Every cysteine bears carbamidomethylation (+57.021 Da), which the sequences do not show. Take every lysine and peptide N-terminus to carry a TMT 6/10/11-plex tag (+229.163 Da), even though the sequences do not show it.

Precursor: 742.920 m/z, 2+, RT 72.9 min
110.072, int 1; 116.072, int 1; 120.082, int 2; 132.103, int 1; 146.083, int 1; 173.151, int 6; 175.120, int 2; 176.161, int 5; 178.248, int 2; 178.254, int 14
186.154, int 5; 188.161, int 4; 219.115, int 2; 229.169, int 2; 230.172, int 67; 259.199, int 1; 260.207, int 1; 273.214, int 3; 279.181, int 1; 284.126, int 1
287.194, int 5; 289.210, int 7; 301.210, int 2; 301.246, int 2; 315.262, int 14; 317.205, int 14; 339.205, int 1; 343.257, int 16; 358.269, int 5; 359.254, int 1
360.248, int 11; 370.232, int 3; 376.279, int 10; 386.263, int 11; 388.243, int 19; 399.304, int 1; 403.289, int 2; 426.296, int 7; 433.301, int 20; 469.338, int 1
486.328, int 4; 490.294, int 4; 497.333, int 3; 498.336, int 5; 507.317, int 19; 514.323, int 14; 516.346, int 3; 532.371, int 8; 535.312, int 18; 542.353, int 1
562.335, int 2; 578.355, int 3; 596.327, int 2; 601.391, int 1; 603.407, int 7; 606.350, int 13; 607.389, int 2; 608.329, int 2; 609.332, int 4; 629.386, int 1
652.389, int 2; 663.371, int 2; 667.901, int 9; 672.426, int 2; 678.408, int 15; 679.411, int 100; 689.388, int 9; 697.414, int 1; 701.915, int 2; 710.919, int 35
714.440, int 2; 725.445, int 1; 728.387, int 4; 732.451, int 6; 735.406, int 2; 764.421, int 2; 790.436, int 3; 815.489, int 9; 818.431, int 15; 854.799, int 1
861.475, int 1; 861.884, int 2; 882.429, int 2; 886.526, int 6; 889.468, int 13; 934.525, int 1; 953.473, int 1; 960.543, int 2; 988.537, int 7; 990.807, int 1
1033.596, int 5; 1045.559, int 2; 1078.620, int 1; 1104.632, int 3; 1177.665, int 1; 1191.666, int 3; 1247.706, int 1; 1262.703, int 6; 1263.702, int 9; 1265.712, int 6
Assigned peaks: 376.28 [y1], 433.30 [y2], 532.37 [y3], 603.41 [y4], 732.45 [y5], 317.21 [b1], 388.24 [b2], 535.31 [b3], 606.35 [b4], 882.43 [b6], 953.47 [b7], 358.27 [y1-H2O], 359.25 [y1-NH3], 714.44 [y5-H2O], 815.49 [y6-CH4SO], 861.48 [y6-H2O], 886.53 [y7-CH4SO], 1033.60 [y8-CH4SO], 1104.63 [y9-CH4SO], 370.23 [b2-H2O], 689.39 [b5-CH4SO], 818.43 [b6-CH4SO], 889.47 [b7-CH4SO], 988.54 [b8-CH4SO], 1045.56 [b9-CH4SO], 289.21 [a1], 360.25 [a2], 507.32 [a3], 578.36 [a4], 710.92 [p-CH4SO 2+], 120.08 [immonium F], 230.17 [tag ion]
Putative peptide: SAFAM[Oxidation]EAVGK (firm)
PTMs: oxidation on M5 | Formula: C60[13C]8H111N13[15N]2O19S | Monoisotopic mass: 1483.8110 Da | Explained intensity: 50% | Bond coverage: 9 of 9 | Protein match: Putative K(+)-stimulated pyrophosphate-energized sodium pump (hppA, B8FXV7) | Protein positions: 511-520 | Taxon: Desulfitobacterium hafniense | Precursor neutral mass: 1483.825 Da | Specificity: one end was not made by the enzyme

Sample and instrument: Biological source: Desulfitobacterium hafniense DCB-2. Sample conditions: strain: DCB-2; material: cells; extract: OFF-Gel peptide fraction; fraction: 07. Digestion: trypsin. Instrument = Orbitrap Fusion Lumos; fragmentation = HCD.